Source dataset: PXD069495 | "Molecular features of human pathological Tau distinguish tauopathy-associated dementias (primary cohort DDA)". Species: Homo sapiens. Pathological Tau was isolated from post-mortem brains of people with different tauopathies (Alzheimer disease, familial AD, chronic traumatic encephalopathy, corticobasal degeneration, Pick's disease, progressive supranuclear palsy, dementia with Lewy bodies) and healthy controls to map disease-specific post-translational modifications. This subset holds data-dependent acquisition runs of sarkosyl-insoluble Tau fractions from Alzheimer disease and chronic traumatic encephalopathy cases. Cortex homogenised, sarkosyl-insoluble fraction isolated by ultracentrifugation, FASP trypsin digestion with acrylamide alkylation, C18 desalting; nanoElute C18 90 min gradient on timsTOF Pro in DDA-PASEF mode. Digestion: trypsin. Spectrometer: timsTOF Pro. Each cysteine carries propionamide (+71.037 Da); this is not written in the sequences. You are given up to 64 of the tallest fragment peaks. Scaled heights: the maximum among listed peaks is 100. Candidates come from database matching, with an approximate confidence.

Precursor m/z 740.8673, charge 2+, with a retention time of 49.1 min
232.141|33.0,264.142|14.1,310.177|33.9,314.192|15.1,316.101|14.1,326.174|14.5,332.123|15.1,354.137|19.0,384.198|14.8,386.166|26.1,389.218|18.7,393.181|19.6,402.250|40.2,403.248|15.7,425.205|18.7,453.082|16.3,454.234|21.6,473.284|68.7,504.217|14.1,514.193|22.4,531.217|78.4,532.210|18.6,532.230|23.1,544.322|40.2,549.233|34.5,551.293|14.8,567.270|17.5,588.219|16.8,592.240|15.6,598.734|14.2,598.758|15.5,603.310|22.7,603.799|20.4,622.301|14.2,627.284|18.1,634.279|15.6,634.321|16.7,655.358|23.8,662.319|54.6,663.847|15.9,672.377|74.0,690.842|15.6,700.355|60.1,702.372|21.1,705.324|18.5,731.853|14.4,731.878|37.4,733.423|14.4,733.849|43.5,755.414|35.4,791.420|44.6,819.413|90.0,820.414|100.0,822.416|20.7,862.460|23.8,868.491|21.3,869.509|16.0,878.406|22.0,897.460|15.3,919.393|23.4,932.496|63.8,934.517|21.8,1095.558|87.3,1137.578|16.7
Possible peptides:
* EGAQYLM[Oxidation]QAAGLGR - 99%
Formula: C62H101N19O21S | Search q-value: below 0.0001 | From protein: Solute carrier family 12 member 2 (SLC12A2, P55011) | Protein positions: 865-878 | Observed mass: 1479.720 Da | Order not shown by the fragments: E1-Q4, G11-L12, G13-R14
Assignments: 232.141 y2; 402.250 y4; 473.284 y5; 544.322 y6; 672.377 y7; 819.413 y8; 932.496 y9; 1095.558 y10; 386.166 b4; 549.233 b5; 662.319 b6; 655.358 y7-NH3; 755.414 y8-CH4SO; 603.799 y11-NH3++; 531.217 b5-H2O; 532.210 b5-NH3; 919.393 b8-H2O; 634.321 a6; 731.853 prec-H2O++